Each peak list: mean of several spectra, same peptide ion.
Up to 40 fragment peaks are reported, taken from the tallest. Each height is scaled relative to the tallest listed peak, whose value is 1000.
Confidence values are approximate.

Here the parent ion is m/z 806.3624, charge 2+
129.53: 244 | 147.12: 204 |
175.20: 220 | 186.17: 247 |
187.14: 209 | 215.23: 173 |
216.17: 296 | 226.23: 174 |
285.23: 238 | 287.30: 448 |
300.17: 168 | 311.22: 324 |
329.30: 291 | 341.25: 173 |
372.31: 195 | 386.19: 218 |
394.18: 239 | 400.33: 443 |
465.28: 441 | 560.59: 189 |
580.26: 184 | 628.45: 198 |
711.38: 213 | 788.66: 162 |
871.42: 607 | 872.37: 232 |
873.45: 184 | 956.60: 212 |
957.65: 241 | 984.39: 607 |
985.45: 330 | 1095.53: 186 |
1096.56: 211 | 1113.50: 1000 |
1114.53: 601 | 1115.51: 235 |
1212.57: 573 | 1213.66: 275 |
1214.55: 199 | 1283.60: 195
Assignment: ITNAVELC(+57.02)MDAC(+57.02)SK, 99%
Mods: carbamidomethylation on C8 and carbamidomethylation on C12; Formula: C64H110N18O24S3; Share of listed intensity explained: 68%; Order not fixed by the main ion series: I1-T2, C12-S13
Peak assignments: [(147.12, "y1"), (394.18, "y3"), (465.28, "y4"), (580.26, "y5"), (711.38, "y6"), (871.42, "y7"), (984.39, "y8"), (1113.50, "y9"), (1212.57, "y10"), (1283.60, "y11"), (215.23, "b2"), (329.30, "b3"), (400.33, "b4"), (628.45, "b6"), (216.17, "y2-18"), (1095.53, "y9-18"), (1096.56, "y9-17"), (311.22, "b3-18"), (372.31, "a4"), (872.37, "y7 M+1"), (985.45, "y8 M+1"), (1114.53, "y9 M+1"), (1213.66, "y10 M+1")]

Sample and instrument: Derived from Zea mays. Fragmentation used: HCD. Fragment m/z values are accurate only to about 0.5.